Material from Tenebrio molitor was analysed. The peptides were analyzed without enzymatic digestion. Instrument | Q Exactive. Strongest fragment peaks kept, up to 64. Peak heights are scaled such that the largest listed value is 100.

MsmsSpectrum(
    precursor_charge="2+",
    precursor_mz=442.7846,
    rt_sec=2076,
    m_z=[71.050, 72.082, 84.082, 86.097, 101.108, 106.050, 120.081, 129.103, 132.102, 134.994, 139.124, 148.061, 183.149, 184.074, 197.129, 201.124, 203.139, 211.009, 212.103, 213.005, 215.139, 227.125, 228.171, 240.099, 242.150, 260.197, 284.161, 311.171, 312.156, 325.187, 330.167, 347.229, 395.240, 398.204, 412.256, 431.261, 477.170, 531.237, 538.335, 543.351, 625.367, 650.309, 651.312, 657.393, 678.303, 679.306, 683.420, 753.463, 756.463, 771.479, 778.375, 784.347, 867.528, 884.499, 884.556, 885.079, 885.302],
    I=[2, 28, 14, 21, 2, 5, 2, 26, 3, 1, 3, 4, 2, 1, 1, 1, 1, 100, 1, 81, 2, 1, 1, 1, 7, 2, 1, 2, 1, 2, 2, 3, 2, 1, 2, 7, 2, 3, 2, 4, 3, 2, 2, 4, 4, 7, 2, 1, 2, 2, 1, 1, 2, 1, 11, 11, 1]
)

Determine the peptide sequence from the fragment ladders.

Precursor at m/z 442.7846 and 2+, hence neutral mass 883.555 Da.

Reading from the C-terminal end, the y series starts at water plus a proton (19.018):
y1 132.102: +113.084 = L/I
y2 260.197: +128.095 = K
y3 347.229: +87.032 = S
y5 543.351: +196.122 = a gap that could be P + V
y6 657.393: +114.042 = N
y7 756.463: +99.070 = V
Gap from the last y ion to MH+: 128.10 = K

b series, reading in from the N-terminus, initial value a proton (1.007):
b2 228.171: +227.164 = a gap that could be K + V
b(n) 538.335: +310.164 = a gap, not read here
b(n) 625.367: +87.032 = S
b(n) 753.463: +128.096 = K
Step from the last b ion to MH+ less water: 113.09 = L/I

These steps get as far as KVN{196.122}SKL, leaving the gaps open. Mass does not tell L from I, so L stands for either.

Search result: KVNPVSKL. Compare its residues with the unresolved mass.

The gap of 196.122 is PV, calculated 196.121.
Calculated mass 883.549 Da; observed 883.555 Da.

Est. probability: 99%
Peak labels: 72.082 is imm. V, 86.097 is imm. L/I, 84.082 is imm. K-NH3, 884.556 is parent, 543.351 is y_5, 657.393 is y_6, 132.102 is y_1, 347.229 is y_3, 625.367 is b_6, 538.335 is b_5, 756.463 is y_7, 325.187 is b_3-NH3, 260.197 is y_2, 101.108 is a_1, 215.139 is y_4-NH3(2+), 753.463 is b_7, 228.171 is b_2